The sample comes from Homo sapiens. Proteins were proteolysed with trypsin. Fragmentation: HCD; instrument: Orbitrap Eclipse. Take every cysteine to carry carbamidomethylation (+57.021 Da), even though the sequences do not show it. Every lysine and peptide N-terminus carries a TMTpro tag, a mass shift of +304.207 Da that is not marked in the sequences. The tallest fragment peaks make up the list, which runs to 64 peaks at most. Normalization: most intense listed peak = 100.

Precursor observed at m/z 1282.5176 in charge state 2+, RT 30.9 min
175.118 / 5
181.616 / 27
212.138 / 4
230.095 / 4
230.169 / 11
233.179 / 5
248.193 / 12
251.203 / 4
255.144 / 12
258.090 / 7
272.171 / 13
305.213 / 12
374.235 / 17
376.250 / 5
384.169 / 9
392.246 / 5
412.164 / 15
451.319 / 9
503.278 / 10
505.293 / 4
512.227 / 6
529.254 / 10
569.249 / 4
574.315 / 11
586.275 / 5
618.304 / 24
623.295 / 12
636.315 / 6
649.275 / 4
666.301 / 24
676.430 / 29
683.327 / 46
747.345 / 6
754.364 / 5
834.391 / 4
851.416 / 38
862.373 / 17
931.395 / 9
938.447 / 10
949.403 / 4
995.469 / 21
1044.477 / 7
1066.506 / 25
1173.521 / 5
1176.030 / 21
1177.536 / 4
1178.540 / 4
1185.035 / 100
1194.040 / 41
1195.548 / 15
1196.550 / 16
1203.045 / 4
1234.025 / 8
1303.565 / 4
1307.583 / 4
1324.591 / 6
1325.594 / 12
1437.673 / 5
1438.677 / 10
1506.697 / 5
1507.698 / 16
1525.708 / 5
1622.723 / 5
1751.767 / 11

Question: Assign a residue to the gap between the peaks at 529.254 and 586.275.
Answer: The gap is 57.021, which matches glycine (G), residue mass 57.021.

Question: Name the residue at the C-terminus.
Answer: Arginine, symbol R.

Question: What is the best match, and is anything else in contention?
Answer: S[Phospho]EDEDS[Phospho]LEEAGSPAPGPCPR, secure

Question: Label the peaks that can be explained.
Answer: {"175.118": "y1", "272.171": "y2", "529.254": "y4", "586.275": "y5", "683.327": "y6", "754.364": "y7", "851.416": "y8", "938.447": "y9", "995.469": "y10", "1066.506": "y11", "1195.548": "y12", "1324.591": "y13", "1437.673": "y14", "255.144": "y2-NH3", "512.227": "y4-NH3", "569.249": "y5-NH3", "666.301": "y6-NH3", "834.391": "y8-NH3", "1177.536": "y12-H2O", "1506.697": "y15-H3PO4", "503.278": "b2-H3PO4", "618.304": "b3-H3PO4", "747.345": "b4-H3PO4", "862.373": "b5-H3PO4", "230.095": "int PC-CO", "258.090": "int PC", "412.164": "int PGPC", "305.213": "tag ion", "1178.540": "y12-H2O 13C", "1196.550": "y12 13C"}

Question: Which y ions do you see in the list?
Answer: y1, y2, y4, y5, y6, y7, y8, y9, y10, y11, y12, y13 and y14.